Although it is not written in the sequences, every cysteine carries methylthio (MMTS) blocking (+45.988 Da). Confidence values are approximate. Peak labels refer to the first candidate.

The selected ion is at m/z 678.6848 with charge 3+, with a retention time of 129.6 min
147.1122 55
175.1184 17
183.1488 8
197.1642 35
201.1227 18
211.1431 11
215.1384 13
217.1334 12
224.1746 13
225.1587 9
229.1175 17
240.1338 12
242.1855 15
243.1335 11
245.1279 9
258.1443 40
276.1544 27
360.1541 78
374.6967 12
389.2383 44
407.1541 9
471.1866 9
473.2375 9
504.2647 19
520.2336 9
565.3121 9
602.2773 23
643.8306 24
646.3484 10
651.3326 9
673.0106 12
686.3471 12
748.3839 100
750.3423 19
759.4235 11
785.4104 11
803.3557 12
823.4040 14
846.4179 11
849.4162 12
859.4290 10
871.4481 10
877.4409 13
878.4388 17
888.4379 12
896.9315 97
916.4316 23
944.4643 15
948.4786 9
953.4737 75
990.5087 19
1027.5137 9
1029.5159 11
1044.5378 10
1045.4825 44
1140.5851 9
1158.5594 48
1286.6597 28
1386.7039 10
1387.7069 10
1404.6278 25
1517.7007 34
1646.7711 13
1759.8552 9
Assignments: 147.1122 (y1 +K), 276.1544 (y2 +E), 389.2383 (y3 +L), 504.2647 (y4 +D), 651.3326 (y5 +F), 748.3839 (y6 +P), 374.6967 (y6^2), 990.5087 (y8 +LE), 1386.7039 (y12), 896.9315 (y15^2 +TCR), 953.4737 (y16^2 +L), 242.1855 (b2 +KL), 1044.5378 (b9), 1286.6597 (b11 +LE), 643.8306 (b11^2), 823.4040 (b14^2 +PFD), 944.4643 (b16^2 +LE), 258.1443 (y2-H2O), 224.1746 (b2-H2O), 225.1587 (b2-NH3), 1140.5851 (b10-NH3), 673.0106 (p-NH3^3), 201.1227 (int DL-CO), 215.1384 (int LT), 217.1334 (int PF-CO), 229.1175 (int DL), 243.1335 (int LE), 245.1279 (int PF), 360.1541 (int PFD), 407.1541 (int TCR), 473.2375 (int PFDL), 520.2336 (int LTCR), 602.2773 (int PFDLE), 1387.7069 (y12 M+1)
Peptide call: KLTCRPGLELEPFDLEK
Estimated confidence: almost certain
Elemental formula: C90H148N22O27S2
Monoisotopic mass: 2033.0326 Da
Mass error: +0.0 ppm
Explained intensity: 64%
Bond coverage: 10 of 16
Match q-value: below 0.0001
Precursor neutral mass: 2033.033 Da
Order taken from the database: T3-R5, P6-E9, L10-E11

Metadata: The analysed material came from Saccharomyces cerevisiae. Experimental condition: material: whole cell lysate, affinity pulldown eluate; medium: YPD; time: mid-exponential phase. Protease for the digest: trypsin. The mass spectrometer was Q Exactive.